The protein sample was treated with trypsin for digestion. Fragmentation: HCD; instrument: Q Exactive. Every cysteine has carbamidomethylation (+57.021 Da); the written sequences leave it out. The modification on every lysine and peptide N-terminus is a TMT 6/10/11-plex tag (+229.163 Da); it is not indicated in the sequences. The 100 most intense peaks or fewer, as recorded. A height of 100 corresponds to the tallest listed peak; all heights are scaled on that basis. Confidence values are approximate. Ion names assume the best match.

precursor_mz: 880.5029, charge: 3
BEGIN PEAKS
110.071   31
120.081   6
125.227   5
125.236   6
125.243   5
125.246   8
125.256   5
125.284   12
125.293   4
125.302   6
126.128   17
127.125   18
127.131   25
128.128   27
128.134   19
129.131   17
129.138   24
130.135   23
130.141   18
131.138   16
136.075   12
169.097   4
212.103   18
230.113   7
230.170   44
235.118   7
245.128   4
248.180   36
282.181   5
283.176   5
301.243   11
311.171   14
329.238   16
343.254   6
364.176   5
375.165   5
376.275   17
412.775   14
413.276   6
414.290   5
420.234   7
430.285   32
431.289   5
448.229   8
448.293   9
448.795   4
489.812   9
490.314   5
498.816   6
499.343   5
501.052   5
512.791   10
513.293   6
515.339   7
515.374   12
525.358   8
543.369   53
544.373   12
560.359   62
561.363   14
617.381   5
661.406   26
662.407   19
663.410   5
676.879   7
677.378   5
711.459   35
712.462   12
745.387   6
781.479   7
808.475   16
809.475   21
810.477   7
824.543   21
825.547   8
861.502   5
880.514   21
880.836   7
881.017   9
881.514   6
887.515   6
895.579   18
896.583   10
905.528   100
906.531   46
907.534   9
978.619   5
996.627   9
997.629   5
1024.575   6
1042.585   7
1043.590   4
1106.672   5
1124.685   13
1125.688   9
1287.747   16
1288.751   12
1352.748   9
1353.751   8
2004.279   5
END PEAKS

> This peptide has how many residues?
Peptide length = 20 residues.

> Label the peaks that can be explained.
110.07 (imm H) | 120.08 (imm F) | 126.13 (reporter ion) | 127.13 (reporter ion) | 127.13 (reporter ion) | 128.13 (reporter ion) | 128.13 (reporter ion) | 129.13 (reporter ion) | 129.14 (reporter ion) | 130.14 (reporter ion) | 130.14 (reporter ion) | 131.14 (reporter ion) | 136.08 (imm Y) | 169.10 (int(PA)) | 212.10 (int(PN)) | 230.11 (int(TQ)) | 230.17 (tag ion) | 235.12 (int(HP)) | 245.13 (int(PF)) | 282.18 (int(IPA)) | 301.24 (a1) | 311.17 (int(PNV)) | 329.24 (b1) | 375.17 (int(YPN)) | 376.28 (y1) | 430.29 (b2) | 431.29 (b2 13C) | 448.23 (int(PNVH)) | 512.79 (y7-H2O 2+) | 513.29 (y7-H2O 2+ 13C) | 515.37 (a3) | 525.36 (b3-H2O) | 543.37 (b3) | 544.37 (b3 13C) | 560.36 (y3) | 561.36 (y3 13C) | 661.41 (y4) | 662.41 (y4 13C) | 663.41 (y4 13C2) | 676.88 (y10 2+) | 677.38 (y10 2+ 13C) | 711.46 (b5) | 712.46 (b5 13C) | 808.48 (y5) | 824.54 (b6) | 825.55 (b6 13C) | 887.52 (y6-H2O) | 895.58 (b7) | 896.58 (b7 13C) | 905.53 (y6) | 906.53 (y6 13C) | 907.53 (y6 13C2) | 978.62 (b8-H2O) | 996.63 (b8) | 997.63 (b8 13C) | 1024.58 (y7-H2O) | 1042.59 (y7) | 1043.59 (y7 13C) | 1106.67 (b9-H2O) | 1124.69 (b9) | 1125.69 (b9 13C) | 1287.75 (b10) | 1288.75 (b10 13C) | 1352.75 (y10) | 1353.75 (y10 13C)

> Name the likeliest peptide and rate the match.
#1 VTIPALATQYPNVHPFTPSK [99%]